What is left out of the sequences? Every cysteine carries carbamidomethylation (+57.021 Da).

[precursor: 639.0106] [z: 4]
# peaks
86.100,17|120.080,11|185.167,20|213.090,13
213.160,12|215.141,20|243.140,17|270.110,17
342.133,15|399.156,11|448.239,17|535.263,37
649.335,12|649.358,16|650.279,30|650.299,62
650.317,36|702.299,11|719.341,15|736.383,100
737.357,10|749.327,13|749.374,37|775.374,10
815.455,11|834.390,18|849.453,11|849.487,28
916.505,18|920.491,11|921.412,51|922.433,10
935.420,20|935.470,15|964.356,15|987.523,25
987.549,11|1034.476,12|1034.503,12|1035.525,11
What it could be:
1. FVDEEDGGDGQAGPDEGEVDSCLR | 90%
PTMs: only the fixed ones
Formula: C102H153N29O46S
Theoretical neutral mass: 2552.0245 Da
Matched intensity: 31%
Backbone bonds with an ion: 6 of 23
Taxon: Homo sapiens
Observed mass: 2552.013 Da
Residues the ladder does not order: F1-D9, G10-E16, G17-E18, C22-R24
Fragment ions: 86.10 is imm(L/I); 120.08 is imm(F); 270.11 is internal GPD; 342.13 is internal PDE; 399.16 is internal GPDE; 448.24 is y3; 535.26 is y4; 650.30 is y5; 749.37 is y6; 935.42 is y8; 964.36 is b9

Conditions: The sample analysed here came from Homo sapiens. The peptides come from proteins digested with trypsin. Tandem mass spectra were obtained on TripleTOF 5600.